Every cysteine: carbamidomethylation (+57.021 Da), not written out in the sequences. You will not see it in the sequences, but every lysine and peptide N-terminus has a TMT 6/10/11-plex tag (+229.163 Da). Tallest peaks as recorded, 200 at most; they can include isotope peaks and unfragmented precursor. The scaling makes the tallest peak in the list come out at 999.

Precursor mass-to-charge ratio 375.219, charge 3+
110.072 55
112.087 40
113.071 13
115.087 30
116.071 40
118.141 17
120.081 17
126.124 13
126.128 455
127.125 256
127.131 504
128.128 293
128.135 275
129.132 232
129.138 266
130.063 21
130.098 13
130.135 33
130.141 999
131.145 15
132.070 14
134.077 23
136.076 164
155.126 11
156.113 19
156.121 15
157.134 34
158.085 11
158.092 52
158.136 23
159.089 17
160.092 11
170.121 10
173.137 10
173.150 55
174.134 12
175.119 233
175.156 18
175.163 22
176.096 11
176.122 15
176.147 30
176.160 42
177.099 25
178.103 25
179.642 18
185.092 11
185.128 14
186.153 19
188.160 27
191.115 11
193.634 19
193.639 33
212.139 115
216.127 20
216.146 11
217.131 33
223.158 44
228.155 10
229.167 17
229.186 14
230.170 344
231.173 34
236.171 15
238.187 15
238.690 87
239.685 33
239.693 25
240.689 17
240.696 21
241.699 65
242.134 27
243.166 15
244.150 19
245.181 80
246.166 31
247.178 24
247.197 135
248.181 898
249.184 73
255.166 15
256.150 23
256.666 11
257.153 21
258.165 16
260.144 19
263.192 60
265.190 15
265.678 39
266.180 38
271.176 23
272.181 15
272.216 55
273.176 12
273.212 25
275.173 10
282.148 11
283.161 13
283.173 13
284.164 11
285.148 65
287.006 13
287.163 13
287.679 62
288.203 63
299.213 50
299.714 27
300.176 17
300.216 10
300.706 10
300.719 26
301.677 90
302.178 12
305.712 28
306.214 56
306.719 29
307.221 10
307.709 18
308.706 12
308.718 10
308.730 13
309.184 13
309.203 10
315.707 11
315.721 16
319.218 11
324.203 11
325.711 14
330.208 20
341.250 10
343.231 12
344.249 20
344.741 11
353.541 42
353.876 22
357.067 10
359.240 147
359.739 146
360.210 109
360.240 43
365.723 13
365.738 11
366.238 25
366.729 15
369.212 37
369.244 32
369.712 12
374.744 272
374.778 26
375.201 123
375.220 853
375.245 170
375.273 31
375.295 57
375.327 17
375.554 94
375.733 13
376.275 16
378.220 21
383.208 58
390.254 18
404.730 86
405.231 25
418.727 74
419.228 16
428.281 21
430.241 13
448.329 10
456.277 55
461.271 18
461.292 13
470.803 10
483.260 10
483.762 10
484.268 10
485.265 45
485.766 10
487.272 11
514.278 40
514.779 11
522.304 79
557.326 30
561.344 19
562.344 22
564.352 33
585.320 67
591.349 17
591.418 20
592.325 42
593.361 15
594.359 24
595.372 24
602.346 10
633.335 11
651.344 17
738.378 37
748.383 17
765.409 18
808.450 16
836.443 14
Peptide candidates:
#1 RSEYAIR - 99%
Intensity explained: 52%
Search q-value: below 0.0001
Protein match: Small ribosomal subunit protein uS4 (rpsD, Q31N52)
Organism: Synechococcus elongatus
Measured neutral mass: 1122.635 Da
Peak identities:
ion	m/z
imm(R-NH3)	112.087
reporter ion	126.124
reporter ion	126.128
reporter ion	127.125
reporter ion	127.131
reporter ion	128.128
reporter ion	128.135
reporter ion	129.132
reporter ion	129.138
reporter ion	130.135
reporter ion	130.141
reporter ion	131.145
imm(Y)	136.076
y(1)-NH3	158.092
y(1)	175.119
b(1)++	193.639
tag ion	230.170
tag ion iso1	231.173
y(2)-NH3	271.176
y(2)	288.203
b(3)++	301.677
b(3)++ iso1	302.178
y(3)	359.240
precursor-H2O+++	369.212
precursor+++	375.220
b(4)++	383.208
b(5)++	418.727
b(5)++ iso1	419.228
b(2)-NH3	456.277
y(4)	522.304
b(3)-NH3	585.320
b(3)	602.346
y(5)-H2O	633.335
y(5)	651.344
y(6)	738.378
b(4)-NH3	748.383
b(4)	765.409
a(5)	808.450
b(5)	836.443

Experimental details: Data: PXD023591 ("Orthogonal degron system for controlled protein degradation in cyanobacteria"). In terms of species, the sample is from Synechococcus elongatus PCC 7942 = FACHB-805. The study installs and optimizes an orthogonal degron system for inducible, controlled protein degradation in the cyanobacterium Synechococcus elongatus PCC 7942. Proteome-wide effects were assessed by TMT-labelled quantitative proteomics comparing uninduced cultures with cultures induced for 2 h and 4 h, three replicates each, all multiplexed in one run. Recorded for this sample: strain: PCC 7942; method: TMT labelling, nanoLC-MS/MS Q Exactive HF-X, HCD DDA; mixed conditions: uninduced, 2 h induced, 4 h induced degron system (3 replicates each). Proteins were proteolysed with trypsin.